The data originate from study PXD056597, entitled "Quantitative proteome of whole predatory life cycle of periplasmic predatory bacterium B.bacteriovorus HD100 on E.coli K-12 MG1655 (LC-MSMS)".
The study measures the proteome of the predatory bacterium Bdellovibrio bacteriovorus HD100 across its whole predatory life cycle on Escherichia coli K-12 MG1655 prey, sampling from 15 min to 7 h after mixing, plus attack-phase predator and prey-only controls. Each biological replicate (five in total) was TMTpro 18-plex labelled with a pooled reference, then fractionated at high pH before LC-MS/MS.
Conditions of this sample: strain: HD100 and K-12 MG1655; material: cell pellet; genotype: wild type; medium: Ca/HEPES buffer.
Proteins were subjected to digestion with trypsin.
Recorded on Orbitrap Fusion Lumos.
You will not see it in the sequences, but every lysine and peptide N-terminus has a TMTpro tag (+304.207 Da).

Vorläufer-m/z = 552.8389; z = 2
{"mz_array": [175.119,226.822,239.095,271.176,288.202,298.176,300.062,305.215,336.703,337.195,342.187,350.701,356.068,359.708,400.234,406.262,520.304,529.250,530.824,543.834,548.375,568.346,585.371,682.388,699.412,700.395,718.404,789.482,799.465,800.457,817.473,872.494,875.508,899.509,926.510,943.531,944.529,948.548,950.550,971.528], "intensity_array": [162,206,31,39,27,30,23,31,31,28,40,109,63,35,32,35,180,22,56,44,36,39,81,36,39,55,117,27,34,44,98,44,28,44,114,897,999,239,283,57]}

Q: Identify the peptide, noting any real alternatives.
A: TNPTVIR (secure)

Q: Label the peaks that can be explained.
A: y1 175.119 | y2-NH3 271.176 | y2 288.202 | int(PTV) 298.176 | tag ion 305.215 | b1 406.262 | b2 520.304 | precursor-H2O^2 543.834 | y5-NH3 568.346 | y5 585.371 | y6-NH3 682.388 | y6 699.412 | b4-H2O 700.395 | b4 718.404 | a5 789.482 | b5-H2O 799.465 | b5 817.473

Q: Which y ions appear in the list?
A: y1, y2, y5 and y6.

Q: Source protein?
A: Transcriptional regulator (Bd1163, Q6MNS4), residues 35 to 41.

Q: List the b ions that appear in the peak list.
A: b1, b2, b4 and b5.